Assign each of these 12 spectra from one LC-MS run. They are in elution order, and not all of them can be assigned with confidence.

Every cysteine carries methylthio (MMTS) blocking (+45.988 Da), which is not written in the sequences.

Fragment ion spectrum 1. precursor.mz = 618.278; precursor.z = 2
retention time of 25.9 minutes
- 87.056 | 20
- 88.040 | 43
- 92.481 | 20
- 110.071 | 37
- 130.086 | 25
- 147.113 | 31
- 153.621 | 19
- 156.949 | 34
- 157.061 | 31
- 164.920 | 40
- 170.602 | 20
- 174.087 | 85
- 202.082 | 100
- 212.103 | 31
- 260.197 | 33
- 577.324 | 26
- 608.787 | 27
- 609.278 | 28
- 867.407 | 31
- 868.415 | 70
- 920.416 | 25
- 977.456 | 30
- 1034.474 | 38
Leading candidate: NSGGNNN(deam)TTDLK, 45%; or NSGGN(deam)NNTTDLK, 30%; or NSGGNN(deam)NTTDLK, 20%
Taxon: Saccharomyces cerevisiae
Ions assigned (first sequence):
| m/z | ion |
|---|---|
| 202.082 | b2 |
| 174.087 | a2 |
| 88.040 | imm D |
| 1034.474 | y10 |
| 260.197 | y2 |
| 147.113 | y1 |
| 977.456 | y9 |
| 609.278 | p-H2O^2 |
| 577.324 | y5 |
| 130.086 | y1-NH3 |
| 87.056 | a1 |

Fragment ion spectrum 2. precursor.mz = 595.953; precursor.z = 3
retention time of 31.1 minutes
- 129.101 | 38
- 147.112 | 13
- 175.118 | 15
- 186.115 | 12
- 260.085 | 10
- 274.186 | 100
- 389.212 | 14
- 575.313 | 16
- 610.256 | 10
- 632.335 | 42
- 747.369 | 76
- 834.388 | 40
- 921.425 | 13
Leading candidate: KVTSSTSSSSSN(deam)GSVDVR, 90%
Theoretical neutral mass: 1784.8388 Da | Taxon: Saccharomyces cerevisiae
Ions assigned:
| m/z | ion |
|---|---|
| 274.186 | y2 |
| 747.369 | y7 |
| 632.335 | y6 |
| 834.388 | y8 |
| 575.313 | y5 |
| 175.118 | y1 |
| 389.212 | y3 |
| 921.425 | y9 |
| 260.085 | internal SN(deam)G |

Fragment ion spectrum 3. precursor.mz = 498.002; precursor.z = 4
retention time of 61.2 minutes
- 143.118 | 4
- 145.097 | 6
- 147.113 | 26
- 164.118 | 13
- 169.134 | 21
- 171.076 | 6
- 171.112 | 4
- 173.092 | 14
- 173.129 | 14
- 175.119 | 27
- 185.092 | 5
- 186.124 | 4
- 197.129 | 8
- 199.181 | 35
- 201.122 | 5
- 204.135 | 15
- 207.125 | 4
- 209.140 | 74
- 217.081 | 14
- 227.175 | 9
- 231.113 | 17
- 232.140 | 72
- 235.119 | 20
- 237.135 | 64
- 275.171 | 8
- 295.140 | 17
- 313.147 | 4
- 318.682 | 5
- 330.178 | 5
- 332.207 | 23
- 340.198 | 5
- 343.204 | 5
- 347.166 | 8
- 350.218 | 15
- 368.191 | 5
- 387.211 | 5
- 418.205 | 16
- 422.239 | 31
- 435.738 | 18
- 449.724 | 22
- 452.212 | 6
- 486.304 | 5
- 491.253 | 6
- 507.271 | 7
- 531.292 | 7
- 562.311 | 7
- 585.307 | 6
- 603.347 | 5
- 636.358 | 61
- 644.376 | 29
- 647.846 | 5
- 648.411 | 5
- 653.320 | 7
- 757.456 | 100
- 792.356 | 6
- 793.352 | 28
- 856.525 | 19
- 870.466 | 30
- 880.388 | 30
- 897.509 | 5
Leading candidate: TDVTAETTAVEPHPHNLR at M+1, 90%
Theoretical neutral mass: 1986.9759 Da | Taxon: Saccharomyces cerevisiae
Ions assigned:
| m/z | ion |
|---|---|
| 636.358 | y5 |
| 870.466 | y7 |
| 175.119 | y1 |
| 435.738 | y7^2 |
| 217.081 | b2 |
| 491.253 | y8-H2O^2 |
| 585.307 | y10^2 |
| 318.682 | y5^2 |
| 387.211 | y6^2 |

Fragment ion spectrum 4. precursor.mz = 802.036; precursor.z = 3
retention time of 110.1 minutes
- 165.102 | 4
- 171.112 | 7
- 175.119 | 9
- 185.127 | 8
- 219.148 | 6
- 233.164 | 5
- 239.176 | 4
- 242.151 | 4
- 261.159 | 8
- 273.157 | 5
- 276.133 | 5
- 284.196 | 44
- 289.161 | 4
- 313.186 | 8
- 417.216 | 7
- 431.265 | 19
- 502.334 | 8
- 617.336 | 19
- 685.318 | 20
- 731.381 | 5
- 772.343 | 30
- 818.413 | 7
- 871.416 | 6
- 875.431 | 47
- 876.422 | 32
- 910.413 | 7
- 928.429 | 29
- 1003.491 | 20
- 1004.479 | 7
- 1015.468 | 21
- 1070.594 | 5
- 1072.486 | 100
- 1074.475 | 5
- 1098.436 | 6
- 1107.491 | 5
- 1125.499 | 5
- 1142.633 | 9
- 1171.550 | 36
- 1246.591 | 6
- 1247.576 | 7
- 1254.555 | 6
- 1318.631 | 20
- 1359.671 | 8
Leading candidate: GVN(deam)DISHWSQEFQGSNSIQNR, 85%; or GVNDISHWSQ(deam)EFQGSNSIQNR, 5%
Theoretical neutral mass: 2403.0840 Da | Taxon: Saccharomyces cerevisiae
Ions assigned (first sequence):
| m/z | ion |
|---|---|
| 875.431 | y8 |
| 1003.491 | y9 |
| 617.336 | y5 |
| 175.119 | y1 |
| 818.413 | y7 |
| 417.216 | y3 |
| 910.413 | b8 |
| 1254.555 | b11 |
| 1107.491 | b10-H2O |
| 1125.499 | b10 |
| 731.381 | y6 |
| 289.161 | y2 |

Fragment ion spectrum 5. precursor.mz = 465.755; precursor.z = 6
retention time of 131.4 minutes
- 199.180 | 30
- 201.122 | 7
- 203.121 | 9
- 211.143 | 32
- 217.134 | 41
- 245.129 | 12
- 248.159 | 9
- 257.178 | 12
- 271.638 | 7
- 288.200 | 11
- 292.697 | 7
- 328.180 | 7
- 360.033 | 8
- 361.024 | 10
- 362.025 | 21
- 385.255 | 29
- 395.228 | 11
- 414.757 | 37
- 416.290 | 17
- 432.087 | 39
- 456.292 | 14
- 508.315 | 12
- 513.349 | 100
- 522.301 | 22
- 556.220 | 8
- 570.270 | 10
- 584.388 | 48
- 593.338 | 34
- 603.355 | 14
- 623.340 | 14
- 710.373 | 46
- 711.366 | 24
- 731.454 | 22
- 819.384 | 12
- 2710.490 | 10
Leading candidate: IPIGYWHVEDGKHLDSLPFAPLRK at M+1, 90%
Theoretical neutral mass: 2787.4861 Da | Taxon: Saccharomyces cerevisiae
Ions assigned:
| m/z | ion |
|---|---|
| 513.349 | y4 |
| 584.388 | y5 |
| 414.757 | y7^2 |
| 211.143 | b2 |
| 731.454 | y6 |
| 257.178 | y4^2 |
| 292.697 | y5^2 |

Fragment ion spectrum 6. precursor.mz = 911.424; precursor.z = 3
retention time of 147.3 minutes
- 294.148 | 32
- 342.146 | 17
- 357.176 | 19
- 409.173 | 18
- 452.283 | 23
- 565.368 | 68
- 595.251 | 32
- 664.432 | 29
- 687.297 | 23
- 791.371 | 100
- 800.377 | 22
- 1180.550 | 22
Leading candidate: INEDTNLVSSSLYDQNFPVWDM(ox)K at M+1, 90%
Theoretical neutral mass: 2730.2483 Da | Taxon: Saccharomyces cerevisiae
Ions assigned:
| m/z | ion |
|---|---|
| 791.371 | y6 |
| 595.251 | y4 |
| 294.148 | y2 |
| 687.297 | b6 |
| 800.377 | b7 |
| 1180.550 | y9 |
| 357.176 | b3 |
| 409.173 | y3 |

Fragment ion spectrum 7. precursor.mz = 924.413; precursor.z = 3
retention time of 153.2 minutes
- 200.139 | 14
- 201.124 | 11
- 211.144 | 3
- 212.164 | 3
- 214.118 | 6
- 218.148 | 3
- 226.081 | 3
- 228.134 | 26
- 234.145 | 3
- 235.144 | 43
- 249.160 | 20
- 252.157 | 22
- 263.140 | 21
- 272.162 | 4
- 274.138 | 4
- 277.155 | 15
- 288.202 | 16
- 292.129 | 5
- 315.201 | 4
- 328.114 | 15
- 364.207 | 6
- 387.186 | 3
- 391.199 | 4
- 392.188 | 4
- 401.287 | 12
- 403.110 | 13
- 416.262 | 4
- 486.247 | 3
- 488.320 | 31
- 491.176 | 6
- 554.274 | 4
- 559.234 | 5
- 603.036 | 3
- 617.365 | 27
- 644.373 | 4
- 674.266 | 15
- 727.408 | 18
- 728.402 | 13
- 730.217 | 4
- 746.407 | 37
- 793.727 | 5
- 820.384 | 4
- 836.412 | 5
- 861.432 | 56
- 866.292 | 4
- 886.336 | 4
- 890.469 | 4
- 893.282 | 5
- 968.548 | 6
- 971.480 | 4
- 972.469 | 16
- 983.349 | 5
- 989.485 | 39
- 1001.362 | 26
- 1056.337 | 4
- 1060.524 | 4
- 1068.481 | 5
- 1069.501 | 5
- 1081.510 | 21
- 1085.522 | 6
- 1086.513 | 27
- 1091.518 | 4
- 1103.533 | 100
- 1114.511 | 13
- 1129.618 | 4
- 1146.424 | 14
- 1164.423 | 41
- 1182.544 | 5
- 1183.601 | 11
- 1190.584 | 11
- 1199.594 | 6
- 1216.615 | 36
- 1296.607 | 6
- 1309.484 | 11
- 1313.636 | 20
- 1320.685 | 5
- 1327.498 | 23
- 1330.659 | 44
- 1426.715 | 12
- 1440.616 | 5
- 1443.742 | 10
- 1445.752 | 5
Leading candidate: TGLN(deam)GDDPDDYYLNLNQDEESLLR at M+1, 90%
Theoretical neutral mass: 2769.2253 Da | Taxon: Saccharomyces cerevisiae
Ions assigned:
| m/z | ion |
|---|---|
| 1103.533 | y9 |
| 861.432 | y7 |
| 1330.659 | y11 |
| 1164.423 | b11 |
| 989.485 | y8 |
| 746.407 | y6 |
| 1216.615 | y10 |
| 488.320 | y4 |
| 617.365 | y5 |
| 1086.513 | y9-NH3 |
| 228.134 | internal LN |
| 1001.362 | b10 |
| 1327.498 | b12 |
| 1313.636 | y11-NH3 |
| 249.160 | internal YL-CO |
| 972.469 | y8-NH3 |
| 288.202 | y2 |
| 328.114 | internal DDP |
| 674.266 | b7 |
| 277.155 | internal YL |
| 200.139 | internal LN-CO |
| 1146.424 | b11-H2O |
| 403.110 | internal N(deam)GDD |
| 728.402 | y6-H2O |
| 401.287 | y3 |
| 1426.715 | y12-NH3 |
| 1309.484 | b12-H2O |
| 201.124 | internal SL |
| 1443.742 | y12 |
| 491.176 | internal PDDY |
| 1085.522 | y9-H2O |
| 1199.594 | y10-NH3 |
| 559.234 | b6 |
| 983.349 | b10-H2O |
| 391.199 | internal YLN |
| 971.480 | y8-H2O |
| 272.162 | b3 |
| 886.336 | b9 |
| 387.186 | b4 |
| 486.247 | y8-H2O^2 |

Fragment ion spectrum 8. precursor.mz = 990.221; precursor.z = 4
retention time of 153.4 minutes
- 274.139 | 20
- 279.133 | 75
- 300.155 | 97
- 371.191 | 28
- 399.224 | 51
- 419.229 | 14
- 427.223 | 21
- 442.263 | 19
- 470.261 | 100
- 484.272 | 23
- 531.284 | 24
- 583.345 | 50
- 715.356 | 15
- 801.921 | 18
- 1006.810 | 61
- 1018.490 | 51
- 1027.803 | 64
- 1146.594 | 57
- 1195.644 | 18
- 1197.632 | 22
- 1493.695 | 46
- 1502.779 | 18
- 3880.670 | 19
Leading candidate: AVVEAIYEPPQHDEQDGLTM(ox)DVEQVKNEMLQIDR at M+2, 60%; or AVVEAIYEPPQHDEQ(deam)DGLTM(ox)DVEQVKNEMLQIDR at M+1, 10%; or AVVEAIYEPPQHDEQDGLTM(ox)DVEQ(deam)VKNEMLQIDR at M+1, 10%; or AVVEAIYEPPQ(deam)HDEQDGLTM(ox)DVEQVKNEMLQIDR at M+1, 10%
Taxon: Saccharomyces cerevisiae
Ions assigned (first sequence):
| m/z | ion |
|---|---|
| 470.261 | b5 |
| 300.155 | internal VEA |
| 1027.803 | y26^3 |
| 1146.594 | y9 |
| 399.224 | b4 |
| 1018.490 | y8 |
| 583.345 | b6 |
| 531.284 | y4 |
| 1197.632 | b11 |
| 442.263 | a5 |
| 1502.779 | y12 |

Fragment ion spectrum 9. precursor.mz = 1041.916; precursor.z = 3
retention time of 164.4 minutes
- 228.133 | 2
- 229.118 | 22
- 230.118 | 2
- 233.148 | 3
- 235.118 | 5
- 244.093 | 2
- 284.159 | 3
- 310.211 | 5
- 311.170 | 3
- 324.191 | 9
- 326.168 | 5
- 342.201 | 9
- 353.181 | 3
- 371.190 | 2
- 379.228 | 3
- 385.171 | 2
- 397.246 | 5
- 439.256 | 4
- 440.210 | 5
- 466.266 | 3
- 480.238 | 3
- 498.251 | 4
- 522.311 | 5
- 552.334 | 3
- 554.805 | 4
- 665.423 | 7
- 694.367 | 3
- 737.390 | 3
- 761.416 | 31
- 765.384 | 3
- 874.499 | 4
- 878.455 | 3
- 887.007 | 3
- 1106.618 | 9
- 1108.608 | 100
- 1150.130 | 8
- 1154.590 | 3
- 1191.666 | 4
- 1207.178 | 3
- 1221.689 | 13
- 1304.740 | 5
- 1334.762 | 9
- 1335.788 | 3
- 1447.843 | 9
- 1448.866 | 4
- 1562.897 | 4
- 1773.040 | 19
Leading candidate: EVLSSPVLSPN(deam)VQPLDILIPHLPSTSLTR, 70%; or EVLSSPVLSPNVQ(deam)PLDILIPHLPSTSLTR, 15%
Taxon: Saccharomyces cerevisiae
Ions assigned (first sequence):
| m/z | ion |
|---|---|
| 1108.608 | y10 |
| 761.416 | y7 |
| 229.118 | b2 |
| 1773.040 | y16 |
| 1221.689 | y11 |
| 1106.618 | y20^2 |
| 342.201 | b3 |
| 324.191 | b3-H2O |
| 1447.843 | y13 |
| 1334.762 | y12 |
| 1150.130 | y21^2 |
| 665.423 | internal PLDILI |
| 310.211 | internal PVL |
| 1304.740 | y24^2 |
| 440.210 | internal PN(deam)VQ |
| 397.246 | internal SPVL |
| 235.118 | internal PH |
| 326.168 | internal PLD |
| 874.499 | y8 |
| 498.251 | b5-H2O |
| 1562.897 | y14 |
| 554.805 | y10^2 |
| 439.256 | internal PLDI |
| 694.367 | b7-H2O |
| 552.334 | internal PLDIL |
| 887.007 | y16^2 |
| 284.159 | internal SPV |
| 371.190 | internal SSPV |
| 228.133 | internal VQ |

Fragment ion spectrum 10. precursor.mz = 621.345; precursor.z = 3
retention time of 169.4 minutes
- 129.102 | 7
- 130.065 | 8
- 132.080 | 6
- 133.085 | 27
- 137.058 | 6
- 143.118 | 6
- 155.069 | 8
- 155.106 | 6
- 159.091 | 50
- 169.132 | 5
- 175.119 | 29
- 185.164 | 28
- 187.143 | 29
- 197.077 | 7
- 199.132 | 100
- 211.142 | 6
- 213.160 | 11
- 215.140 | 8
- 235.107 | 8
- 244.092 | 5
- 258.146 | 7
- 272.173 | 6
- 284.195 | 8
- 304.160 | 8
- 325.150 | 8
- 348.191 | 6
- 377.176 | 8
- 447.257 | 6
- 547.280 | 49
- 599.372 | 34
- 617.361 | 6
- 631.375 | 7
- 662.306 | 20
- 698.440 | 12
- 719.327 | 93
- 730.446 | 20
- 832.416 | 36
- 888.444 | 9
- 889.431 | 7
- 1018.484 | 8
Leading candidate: VLAYLLGLWIGDGLSDR at M+1, 99%
Theoretical neutral mass: 1860.0145 Da | Taxon: Saccharomyces cerevisiae
Ions assigned:
| m/z | ion |
|---|---|
| 719.327 | y7 |
| 159.091 | imm W |
| 547.280 | y5 |
| 832.416 | y8 |
| 175.119 | y1 |
| 185.164 | a2 |
| 662.306 | y6 |
| 730.446 | b7 |
| 213.160 | b2 |
| 284.195 | b3 |
| 377.176 | y3 |
| 1018.484 | y9 |
| 235.107 | internal AY |
| 258.146 | internal GLS |
| 348.191 | internal LAY |
| 447.257 | b4 |

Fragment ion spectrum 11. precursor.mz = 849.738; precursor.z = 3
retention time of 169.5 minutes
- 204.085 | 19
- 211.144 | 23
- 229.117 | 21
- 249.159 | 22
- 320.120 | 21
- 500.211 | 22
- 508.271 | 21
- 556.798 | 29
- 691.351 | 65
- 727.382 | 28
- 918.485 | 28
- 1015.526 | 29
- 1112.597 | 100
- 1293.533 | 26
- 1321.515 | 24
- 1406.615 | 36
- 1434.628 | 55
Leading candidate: no confident match

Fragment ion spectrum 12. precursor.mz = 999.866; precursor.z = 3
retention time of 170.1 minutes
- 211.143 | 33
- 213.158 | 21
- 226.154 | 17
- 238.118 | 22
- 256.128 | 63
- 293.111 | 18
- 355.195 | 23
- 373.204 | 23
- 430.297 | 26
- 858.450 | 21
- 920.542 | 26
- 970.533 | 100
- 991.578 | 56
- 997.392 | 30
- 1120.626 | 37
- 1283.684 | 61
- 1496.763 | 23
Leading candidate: VSSVPIIDENGYLINVYEAYDVLGLIK at M+1, 45%; or VSSVPIIDEN(deam)GYLINVYEAYDVLGLIK, 10%
Ions assigned (first sequence):
| m/z | ion |
|---|---|
| 256.128 | b3-H2O |
| 1283.684 | y11 |
| 991.578 | y9 |
| 1120.626 | y10 |
| 211.143 | internal PI |
| 920.542 | y8 |
| 430.297 | y4 |
| 355.195 | b4-H2O |
| 373.204 | b4 |
| 213.158 | internal VL |
| 293.111 | internal YE |

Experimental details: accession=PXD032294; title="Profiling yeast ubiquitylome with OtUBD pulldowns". The origin of the sample is Saccharomyces cerevisiae. The sample: material: whole cell lysate, affinity pulldown eluate; medium: YPD; time: mid-exponential phase. Proteins were proteolysed with trypsin. Data acquired on Q Exactive.